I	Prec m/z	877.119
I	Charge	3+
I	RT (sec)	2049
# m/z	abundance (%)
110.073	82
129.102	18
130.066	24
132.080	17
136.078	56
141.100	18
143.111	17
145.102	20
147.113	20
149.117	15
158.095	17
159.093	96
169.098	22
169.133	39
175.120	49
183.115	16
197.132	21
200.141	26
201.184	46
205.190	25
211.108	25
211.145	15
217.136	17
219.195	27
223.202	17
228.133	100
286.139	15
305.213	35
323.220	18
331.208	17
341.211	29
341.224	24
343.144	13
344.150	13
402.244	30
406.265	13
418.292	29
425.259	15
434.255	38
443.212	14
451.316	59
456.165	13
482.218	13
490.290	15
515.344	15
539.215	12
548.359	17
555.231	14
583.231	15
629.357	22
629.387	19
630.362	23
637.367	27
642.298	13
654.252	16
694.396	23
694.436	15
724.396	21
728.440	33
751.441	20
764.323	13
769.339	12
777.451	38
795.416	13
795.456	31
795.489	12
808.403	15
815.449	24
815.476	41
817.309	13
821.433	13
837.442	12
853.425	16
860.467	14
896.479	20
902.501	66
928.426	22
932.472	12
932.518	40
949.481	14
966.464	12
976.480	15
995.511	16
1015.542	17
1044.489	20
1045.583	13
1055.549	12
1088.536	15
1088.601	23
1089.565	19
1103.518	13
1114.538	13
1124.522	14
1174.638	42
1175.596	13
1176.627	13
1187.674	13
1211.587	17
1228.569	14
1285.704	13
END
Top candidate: (itraq8)-EIFTHLEPFSEVSGDGEK(itraq8)
Estimated confidence: confident
PTMs: an iTRAQ 8-plex tag on the N-terminus and an iTRAQ 8-plex tag on K18; Monoisotopic mass: 2628.3533 Da; Matched intensity: 21%; Bonds covered: 10 of 17; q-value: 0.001; Protein match: DENN domain containing 10 (DENND10, A0ABI7WSL8); Position in protein: 380-397; Neutral mass: 2628.335 Da; Stretches of unproven order: I2-F3, P8-F9, S10-E11, S13-E17
Fragment annotation:
110.073 imm H
305.213 whole tag
406.265 a1
434.255 b1
451.316 y1
694.396 b3
777.451 b4-H2O
795.456 b4
896.479 y6
932.518 b5
995.511 y7
1045.583 b6
1089.565 y17-H2O²⁺
1174.638 b7
1211.587 y9

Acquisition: Material from Felis catus was analysed. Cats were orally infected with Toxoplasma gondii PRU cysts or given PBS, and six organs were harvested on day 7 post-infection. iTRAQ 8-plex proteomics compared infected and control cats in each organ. The sample: time: 7 days post-infection. The protease used was trypsin. Instrument | TripleTOF 5600.